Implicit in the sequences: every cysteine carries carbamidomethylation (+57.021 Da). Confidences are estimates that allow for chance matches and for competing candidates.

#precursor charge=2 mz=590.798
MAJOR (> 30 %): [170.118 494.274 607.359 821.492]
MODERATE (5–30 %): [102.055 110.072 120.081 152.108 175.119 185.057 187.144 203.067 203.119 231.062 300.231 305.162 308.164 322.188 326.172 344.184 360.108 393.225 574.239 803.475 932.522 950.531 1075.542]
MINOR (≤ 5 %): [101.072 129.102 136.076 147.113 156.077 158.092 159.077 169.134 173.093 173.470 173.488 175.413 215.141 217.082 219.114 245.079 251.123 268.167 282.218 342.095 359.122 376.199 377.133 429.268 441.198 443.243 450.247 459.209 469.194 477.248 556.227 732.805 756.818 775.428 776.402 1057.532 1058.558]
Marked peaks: 607.36 (y5) | 494.27 (y4) | 821.49 (y6) | 175.12 (y1) | 187.14 (int(LT-CO)) | 393.23 (y3) | 231.06 (b2) | 203.07 (a2) | 326.17 (int(EK[+86.0368]-H2O)) | 305.16 (y2-NH3) | 950.53 (y7) | 322.19 (y2) | 120.08 (imm. F) | 102.06 (imm. E) | 932.52 (y7-H2O) | 344.18 (int(EK[+86.0368])) | 360.11 (b3) | 574.24 (b4) | 803.48 (y6-H2O) | 158.09 (y1-NH3) | 215.14 (int(LT)) | 245.08 (int(DE)) | 342.10 (b3-H2O) | 477.25 (y4-NH3) | 173.09 (int(TA)) | 376.20 (y3-NH3) | 219.11 (int(AF)) | 217.08 (int(DE-CO)) | 441.20 (int(DEK[+86.0368]-H2O)) | 459.21 (int(DEK[+86.0368])) | 556.23 (b4-H2O)
Candidates:
1. DDEK[+86.0368]LTAFR [fairly confident, 90%]
Formula: C51H81N13O19; Monoisotopic mass: 1179.5772 Da; Share of listed intensity explained: 68%; Neutral mass: 1179.581 Da

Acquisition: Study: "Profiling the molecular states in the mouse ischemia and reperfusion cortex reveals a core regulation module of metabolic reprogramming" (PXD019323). The sample was prepared from Mus musculus. Protease: trypsin. Spectra were acquired by HCD fragmentation; the instrument was Q Exactive Plus.